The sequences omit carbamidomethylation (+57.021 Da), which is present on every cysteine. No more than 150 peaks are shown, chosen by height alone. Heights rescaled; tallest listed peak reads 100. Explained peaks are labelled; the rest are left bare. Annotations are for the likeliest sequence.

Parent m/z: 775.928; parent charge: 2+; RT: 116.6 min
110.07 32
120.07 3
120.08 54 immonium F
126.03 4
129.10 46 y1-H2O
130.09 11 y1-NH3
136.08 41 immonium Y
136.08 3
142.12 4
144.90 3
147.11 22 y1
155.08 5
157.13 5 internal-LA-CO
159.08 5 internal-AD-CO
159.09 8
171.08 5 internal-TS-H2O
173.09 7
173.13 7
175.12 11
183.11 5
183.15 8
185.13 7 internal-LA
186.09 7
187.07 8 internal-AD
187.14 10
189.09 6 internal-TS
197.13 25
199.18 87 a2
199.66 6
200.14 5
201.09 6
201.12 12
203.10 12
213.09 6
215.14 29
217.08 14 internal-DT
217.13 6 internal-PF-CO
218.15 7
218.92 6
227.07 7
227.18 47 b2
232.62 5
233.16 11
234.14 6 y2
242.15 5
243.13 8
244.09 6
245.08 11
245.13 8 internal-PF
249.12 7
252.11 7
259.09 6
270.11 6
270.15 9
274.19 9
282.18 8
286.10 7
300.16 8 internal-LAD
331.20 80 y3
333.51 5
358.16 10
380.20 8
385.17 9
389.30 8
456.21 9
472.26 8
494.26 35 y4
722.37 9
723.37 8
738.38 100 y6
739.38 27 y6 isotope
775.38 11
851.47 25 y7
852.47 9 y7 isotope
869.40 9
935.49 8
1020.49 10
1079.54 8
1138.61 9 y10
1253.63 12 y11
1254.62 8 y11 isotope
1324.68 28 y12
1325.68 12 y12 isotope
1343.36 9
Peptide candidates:
1. LLADTSVLPFYPSK - 99%
Modified residues: none | Calculated mass: 1549.8392 Da | Intensity explained: 61% | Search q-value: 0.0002 | Measured neutral mass: 1549.841 Da | Residues whose order the peaks leave open: T5-V7, P9-F10

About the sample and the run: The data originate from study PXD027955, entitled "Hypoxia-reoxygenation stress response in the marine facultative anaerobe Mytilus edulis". The origin of the sample is Mytilus edulis. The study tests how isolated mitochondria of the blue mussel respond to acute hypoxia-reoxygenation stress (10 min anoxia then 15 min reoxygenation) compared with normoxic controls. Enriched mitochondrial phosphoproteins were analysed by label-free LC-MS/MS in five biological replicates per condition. Experimental condition: material: digestive gland mitochondria; extract: phosphoprotein enrichment; treatment: hypoxia-reoxygenation (10 min anoxia, 15 min reoxygenation). enzyme=trypsin. For these measurements the instrument was Q Exactive.